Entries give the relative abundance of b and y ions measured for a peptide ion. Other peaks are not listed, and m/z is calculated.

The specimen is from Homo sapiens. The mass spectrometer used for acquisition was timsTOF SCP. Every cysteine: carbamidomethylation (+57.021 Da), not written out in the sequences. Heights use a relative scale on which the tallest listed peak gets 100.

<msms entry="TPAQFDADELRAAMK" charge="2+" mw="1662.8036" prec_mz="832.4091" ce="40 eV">
<x>420.228 545.272 576.329 660.299 731.336 818.455 933.482 1004.519 1119.546 1394.673</x>
<i>82 75 76 100 54 42 39 30 92 68</i>
<annotation>"y4" "b5" "y5" "b6" "b7" "y7" "y8" "y9" "y10" "y12"</annotation>
</msms>

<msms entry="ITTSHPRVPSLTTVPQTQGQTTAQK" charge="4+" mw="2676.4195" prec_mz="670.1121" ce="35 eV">
<x>275.171 447.256 481.749 538.796 540.278 548.304 594.304 595.338 645.862 676.362 696.386 733.384 745.920 858.476 861.442 892.500 962.490 1187.601 1391.764</x>
<i>49 60 44 91 34 56 100 53 91 38 81 50 45 78 65 49 20 66 42</i>
<annotation>"y2" "y4" "y9^2" "b10^2" "b5" "y5" "y11^2" "b11^2" "b12^2" "y6" "b13^2" "y7" "b14^2" "b16^2" "y8" "b8" "y9" "y11" "b13"</annotation>
</msms>

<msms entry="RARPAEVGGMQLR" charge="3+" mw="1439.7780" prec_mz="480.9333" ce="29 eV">
<x>341.193 416.262 419.238 447.749 513.269 547.302 577.298 604.324 607.327 633.840 661.345 681.379 760.413 837.469 889.456 894.490 960.493</x>
<i>90 25 34 6 37 40 22 24 19 37 100 13 25 27 29 22 20</i>
<annotation>"b6^2" "y3" "b8^2" "b9^2" "b10^2" "y4" "b11^2" "y5" "y11^2" "b12^2" "y6" "b6" "y7" "b8" "y8" "b9" "y9"</annotation>
</msms>

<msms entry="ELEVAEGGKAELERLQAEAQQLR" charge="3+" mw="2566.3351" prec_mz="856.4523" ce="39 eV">
<x>308.182 372.177 471.245 542.282 606.844 615.357 671.325 728.346 891.995 912.479 949.016 1013.537 1049.056</x>
<i>73 75 38 54 94 44 53 68 47 74 45 20 100</i>
<annotation>"y5^2" "b3" "b4" "b5" "y10^2" "y5" "b6" "b7" "y15^2" "b17^2" "y17^2" "y18^2" "y19^2"</annotation>
</msms>

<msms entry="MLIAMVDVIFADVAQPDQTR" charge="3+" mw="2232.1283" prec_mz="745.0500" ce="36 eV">
<x>245.132 276.167 358.216 372.685 404.225 429.253 519.252 560.294 616.305 659.362 744.363 774.389 815.401 873.457 914.469 986.541 1029.496 1133.610</x>
<i>70 51 47 76 50 28 51 36 100 78 34 56 65 86 58 33 64 39</i>
<annotation>"b2" "y2" "b3" "y6^2" "y3" "b4" "y4" "b5" "y5" "b6" "y6" "b7" "y7" "b8" "y8" "b9" "y9" "b10"</annotation>
</msms>

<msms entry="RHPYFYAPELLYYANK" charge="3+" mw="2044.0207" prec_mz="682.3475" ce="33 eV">
<x>261.156 277.645 294.167 332.193 351.180 391.220 432.711 442.747 468.230 495.256 516.756 554.283 555.795 581.277 591.314 637.819 658.320 694.362 701.352 771.404 775.893 864.415 884.488 935.452 1013.530 1110.583 1161.548 1181.620 1274.632</x>
<i>16 23 36 7 44 10 74 17 37 32 15 30 83 32 13 20 34 11 100 36 11 18 26 12 5 9 9 7 7</i>
<annotation>"y2" "b4^2" "b2" "y3" "b5^2" "b3" "b6^2" "y7^2" "b7^2" "y4" "b8^2" "b4" "y9^2" "b9^2" "y10^2" "b10^2" "y5" "b11^2" "b5" "y6" "b12^2" "b6" "y7" "b7" "y8" "y9" "b9" "y10" "b10"</annotation>
</msms>

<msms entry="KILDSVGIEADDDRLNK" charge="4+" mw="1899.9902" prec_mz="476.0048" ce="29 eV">
<x>323.188 355.270 374.240 438.215 470.297 473.733 530.341 538.254 557.329 623.307 645.368 656.398 713.419 760.395 875.422 946.459 1075.501</x>
<i>40 34 24 47 52 59 54 61 100 59 42 32 28 51 63 72 22</i>
<annotation>"y5^2" "b3" "y3" "y7^2" "b4" "y8^2" "y4" "y9^2" "b5" "y11^2" "y5" "b6" "b7" "y6" "y7" "y8" "y9"</annotation>
</msms>

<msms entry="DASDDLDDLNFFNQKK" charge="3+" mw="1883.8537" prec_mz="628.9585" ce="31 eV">
<x>403.266 463.248 504.157 517.309 519.790 617.241 634.817 664.378 691.359 732.268 748.873 806.386 811.446 847.295 849.902 925.489 1038.573 1153.600</x>
<i>61 72 64 42 85 54 92 70 100 80 79 93 53 48 79 63 18 69</i>
<annotation>"y3" "y7^2" "b5" "y4" "y8^2" "b6" "y10^2" "y5" "y11^2" "b7" "y12^2" "y13^2" "y6" "b8" "y14^2" "y7" "y8" "y9"</annotation>
</msms>

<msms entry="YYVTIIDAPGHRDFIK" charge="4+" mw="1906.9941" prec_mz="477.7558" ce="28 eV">
<x>327.134 407.265 426.202 436.741 485.267 520.785 522.292 527.250 578.299 634.841 640.334 678.393 741.907 815.452 868.445 872.474 969.526</x>
<i>65 14 17 26 100 11 11 29 30 21 17 13 12 13 13 26 28</i>
<annotation>"b2" "y3" "b3" "y7^2" "y8^2" "y9^2" "y4" "b4" "y10^2" "y11^2" "b5" "y5" "y13^2" "y6" "b7" "y7" "y8"</annotation>
</msms>

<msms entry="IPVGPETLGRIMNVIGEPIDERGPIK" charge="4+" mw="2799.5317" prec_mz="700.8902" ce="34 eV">
<x>310.213 350.211 407.725 414.271 512.793 570.372 605.825 662.367 699.415 739.413 795.955 814.442 834.443 864.483 888.987 927.526 1024.579 1217.660</x>
<i>36 6 90 100 95 49 82 65 40 42 35 47 52 56 82 43 7 60</i>
<annotation>"b3" "y6^2" "y7^2" "y4" "y9^2" "y5" "y11^2" "y12^2" "y6" "b14^2" "b15^2" "y7" "y15^2" "b9" "b17^2" "y8" "y9" "y22^2"</annotation>
</msms>

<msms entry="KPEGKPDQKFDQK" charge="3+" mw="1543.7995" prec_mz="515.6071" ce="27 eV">
<x>275.171 376.701 390.198 397.214 412.219 503.254 504.777 537.267 540.314 567.301 578.311 595.812 635.825 665.362 699.854 708.859 752.394 793.420 880.452 908.447 1005.500 1270.643</x>
<i>88 71 48 45 52 81 60 44 46 79 79 100 64 48 53 51 36 32 35 21 35 31</i>
<annotation>"y2" "b7^2" "y3" "y6^2" "b4" "y8^2" "b9^2" "y4" "b5" "y9^2" "b10^2" "y10^2" "b11^2" "y5" "b12^2" "y12^2" "b7" "y6" "b8" "y7" "y8" "b11"</annotation>
</msms>

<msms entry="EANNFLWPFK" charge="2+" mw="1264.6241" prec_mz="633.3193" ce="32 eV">
<x>294.181 315.130 391.234 429.173 576.241 577.313 689.325 690.397 837.466 875.405 951.509 1065.552</x>
<i>14 10 100 25 12 40 16 18 17 11 15 11</i>
<annotation>"y2" "b3" "y3" "b4" "b5" "y4" "b6" "y5" "y6" "b7" "y7" "y8"</annotation>
</msms>

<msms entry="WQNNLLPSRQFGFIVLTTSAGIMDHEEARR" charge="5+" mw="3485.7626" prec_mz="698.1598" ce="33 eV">
<x>399.204 522.238 531.300 543.231 578.780 607.291 642.809 656.315 686.325 721.370 736.849 787.373 794.905 797.401 843.915 851.447 893.449 900.981 953.484 957.523 1237.644</x>
<i>66 100 24 54 89 72 34 49 68 48 68 83 14 40 70 60 59 57 48 72 6</i>
<annotation>"y6^2" "y8^2" "y4" "b4" "y9^2" "y10^2" "y11^2" "b5" "y12^2" "b12^2" "y13^2" "y14^2" "b13^2" "y6" "y15^2" "b14^2" "y16^2" "b15^2" "b8" "b16^2" "b10"</annotation>
</msms>

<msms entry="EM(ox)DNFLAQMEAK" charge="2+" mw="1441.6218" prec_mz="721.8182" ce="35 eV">
<x>277.085 347.193 392.112 478.233 506.155 606.292 653.224 677.329 766.308 790.413 837.345 937.481 1051.524 1166.551</x>
<i>79 84 69 18 64 65 59 100 41 81 34 66 81 36</i>
<annotation>"b2" "y3" "b3" "y4" "b4" "y5" "b5" "y6" "b6" "y7" "b7" "y8" "y9" "y10"</annotation>
</msms>